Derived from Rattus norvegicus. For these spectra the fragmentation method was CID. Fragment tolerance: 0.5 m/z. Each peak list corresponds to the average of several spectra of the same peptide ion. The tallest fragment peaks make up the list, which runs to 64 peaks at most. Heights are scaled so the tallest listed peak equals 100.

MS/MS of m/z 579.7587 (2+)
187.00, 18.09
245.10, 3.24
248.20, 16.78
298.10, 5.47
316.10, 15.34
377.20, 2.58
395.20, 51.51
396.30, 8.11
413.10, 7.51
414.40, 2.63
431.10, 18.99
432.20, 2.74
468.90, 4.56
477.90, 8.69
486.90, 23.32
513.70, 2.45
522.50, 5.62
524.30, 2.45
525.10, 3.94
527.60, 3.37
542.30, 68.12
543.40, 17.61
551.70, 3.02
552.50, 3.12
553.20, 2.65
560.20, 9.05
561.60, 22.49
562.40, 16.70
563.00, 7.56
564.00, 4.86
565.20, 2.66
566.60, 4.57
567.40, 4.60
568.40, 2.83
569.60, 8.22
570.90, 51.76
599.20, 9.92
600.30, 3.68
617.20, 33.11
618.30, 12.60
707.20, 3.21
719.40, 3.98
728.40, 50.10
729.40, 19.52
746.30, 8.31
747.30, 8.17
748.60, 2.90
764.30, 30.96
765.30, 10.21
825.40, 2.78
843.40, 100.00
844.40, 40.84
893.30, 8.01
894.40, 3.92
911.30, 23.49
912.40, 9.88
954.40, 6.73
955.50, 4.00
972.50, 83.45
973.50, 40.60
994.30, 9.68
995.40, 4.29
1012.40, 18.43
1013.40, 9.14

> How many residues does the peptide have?
Its length is 9 residues.

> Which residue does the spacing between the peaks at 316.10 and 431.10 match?
The gap is 115.00, which matches aspartate (D), residue mass 115.03.

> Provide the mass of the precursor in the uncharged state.
1157.503 Da. Working: subtract the proton mass 1.00728 from the m/z, then multiply by 2.

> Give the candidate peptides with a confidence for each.
1. DAEDWFFTK: 99%

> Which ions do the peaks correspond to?
248.20 is y2; 395.20 is y3; 542.30 is y4; 728.40 is y5; 843.40 is y6; 972.50 is y7; 486.90 is y7++; 187.00 is b2; 316.10 is b3; 431.10 is b4; 617.20 is b5; 764.30 is b6; 911.30 is b7; 1012.40 is b8; 377.20 is y3-H2O; 524.30 is y4-H2O; 825.40 is y6-H2O; 954.40 is y7-H2O; 477.90 is y7-H2O++; 298.10 is b3-H2O; 413.10 is b4-H2O; 599.20 is b5-H2O; 746.30 is b6-H2O; 893.30 is b7-H2O; 994.30 is b8-H2O; 570.90 is precursor-H2O++; 396.30 is y3 13C; 432.20 is b4 13C; 543.40 is y4 13C; 600.30 is b5-H2O 13C; 618.30 is b5 13C; 729.40 is y5 13C; 765.30 is b6 13C; 844.40 is y6 13C; 894.40 is b7-H2O 13C; 912.40 is b7 13C; 973.50 is y7 13C; 1013.40 is b8 13C